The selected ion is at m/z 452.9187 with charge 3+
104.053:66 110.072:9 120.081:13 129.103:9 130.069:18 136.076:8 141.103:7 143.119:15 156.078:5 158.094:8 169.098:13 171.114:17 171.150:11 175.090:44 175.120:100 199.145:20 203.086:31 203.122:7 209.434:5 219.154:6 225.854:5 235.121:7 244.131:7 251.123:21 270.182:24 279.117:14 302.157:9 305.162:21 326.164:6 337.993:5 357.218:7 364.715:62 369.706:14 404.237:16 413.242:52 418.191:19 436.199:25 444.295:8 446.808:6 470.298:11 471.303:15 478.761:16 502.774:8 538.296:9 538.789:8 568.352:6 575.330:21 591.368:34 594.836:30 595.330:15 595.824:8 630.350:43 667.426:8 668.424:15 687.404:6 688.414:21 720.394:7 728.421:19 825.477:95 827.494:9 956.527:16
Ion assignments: 175.12 -> y1, 591.37 -> y5, 728.42 -> y6, 364.72 -> y6(2+), 825.48 -> y7, 413.24 -> y7(2+), 956.53 -> y8, 478.76 -> y8(2+), 203.09 -> b2, 302.16 -> b3, 158.09 -> y1-17, 305.16 -> y2-17, 175.09 -> a2, 143.12 -> internal AV-28, 171.11 -> internal AV, 171.15 -> internal VV-28, 199.15 -> internal VV, 235.12 -> internal PH, 270.18 -> internal AVV, 104.05 -> imm. M, 110.07 -> imm. H, 120.08 -> imm. F
Best candidate: MAVVMPHGVLFR (99%)
Mods: none | Theoretical neutral mass: 1355.7206 Da | Mass error: +10.0 ppm | Bond coverage: 7 of 11 | Protein: site-specific DNA-methyltransferase (adenine-specific) (C3Y92_08530, A0A4P6HJI1) | Residues: 339-350 | Measured neutral mass: 1355.734 Da | Order not fixed by the main ion series: M1-A2, G8-F11

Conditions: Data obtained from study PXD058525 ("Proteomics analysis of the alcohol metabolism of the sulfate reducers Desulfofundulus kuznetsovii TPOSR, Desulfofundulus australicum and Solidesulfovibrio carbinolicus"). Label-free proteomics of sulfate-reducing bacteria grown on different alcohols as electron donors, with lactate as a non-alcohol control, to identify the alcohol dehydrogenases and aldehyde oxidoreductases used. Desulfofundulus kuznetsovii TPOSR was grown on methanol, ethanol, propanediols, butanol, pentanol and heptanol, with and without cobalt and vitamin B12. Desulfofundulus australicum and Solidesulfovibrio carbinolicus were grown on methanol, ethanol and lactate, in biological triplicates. Conditions of this sample: material: cells; genotype: wild type; treatment: electron donor: methanol; dose: 20 mM; medium: sulfate basal medium with cobalt and vitamin B12; time: mid-exponential phase. Proteolysis: trypsin. Fragment spectra were generated by HCD and measured on Orbitrap Exploris 480.